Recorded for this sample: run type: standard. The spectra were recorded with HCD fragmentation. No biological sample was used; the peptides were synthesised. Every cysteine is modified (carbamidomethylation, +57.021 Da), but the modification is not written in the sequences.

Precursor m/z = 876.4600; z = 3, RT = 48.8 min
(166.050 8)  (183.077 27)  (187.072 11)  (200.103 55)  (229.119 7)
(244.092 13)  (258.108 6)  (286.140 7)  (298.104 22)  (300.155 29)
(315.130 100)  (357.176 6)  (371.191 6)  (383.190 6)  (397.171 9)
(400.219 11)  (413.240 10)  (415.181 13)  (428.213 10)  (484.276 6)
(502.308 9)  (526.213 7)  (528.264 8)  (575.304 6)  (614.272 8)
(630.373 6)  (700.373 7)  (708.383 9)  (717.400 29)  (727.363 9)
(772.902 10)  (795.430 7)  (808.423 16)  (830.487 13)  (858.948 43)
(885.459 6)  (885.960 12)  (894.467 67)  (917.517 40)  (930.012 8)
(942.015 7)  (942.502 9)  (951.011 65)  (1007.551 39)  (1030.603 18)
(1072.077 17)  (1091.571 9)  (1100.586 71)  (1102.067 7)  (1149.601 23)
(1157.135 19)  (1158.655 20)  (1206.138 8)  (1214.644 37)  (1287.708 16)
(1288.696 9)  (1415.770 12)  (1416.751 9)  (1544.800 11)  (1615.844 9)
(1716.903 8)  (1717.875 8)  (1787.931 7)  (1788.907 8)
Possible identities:
1) AQDLGELLATAEQEQLSLSQRQAK (secure, 99%)
Molecular formula: C110H187N33O41; Theoretical neutral mass: 2626.3562 Da; Precursor error: +0.7 ppm; Matched intensity: 89%; Cleavages seen: 19 of 23; Observed mass: 2626.358 Da; Order not shown by the fragments: A1-Q2, R21-K24
Labelled peaks: 315.13 -> b3, 1100.59 -> y20++, 894.47 -> y16++, 951.01 -> y17++, 200.10 -> b2, 858.95 -> y15++, 917.52 -> y8, 1007.55 -> y18++, 1214.64 -> y22++, 300.16 -> internal LGE, 717.40 -> y6, 183.08 -> b2-NH3, 298.10 -> b3-NH3, 1158.66 -> y10, 1157.14 -> y21++, 1030.60 -> y9, 1072.08 -> y19++, 808.42 -> y14++, 1287.71 -> y11, 244.09 -> internal QD, 830.49 -> y7, 415.18 -> internal DLGE, 885.96 -> y16-NH3++, 1415.77 -> y12, 400.22 -> a4, 1544.80 -> y13, 187.07 -> internal GE, 413.24 -> internal LGEL, 428.21 -> b4, 772.90 -> y13++, 1091.57 -> y20-H2O++, 1615.84 -> y14, 502.31 -> y4, 727.36 -> b7, 942.50 -> y17-NH3++, 708.38 -> y12++, 1716.90 -> y15, 614.27 -> b6, 1206.14 -> y22-NH3++, 1787.93 -> y16, 229.12 -> internal DL, 700.37 -> y6-NH3, 286.14 -> internal DLG, 942.02 -> y17-H2O++, 630.37 -> y5, 885.46 -> y16-H2O++, 357.18 -> internal QDL, 371.19 -> internal EQL, 258.11 -> internal EQ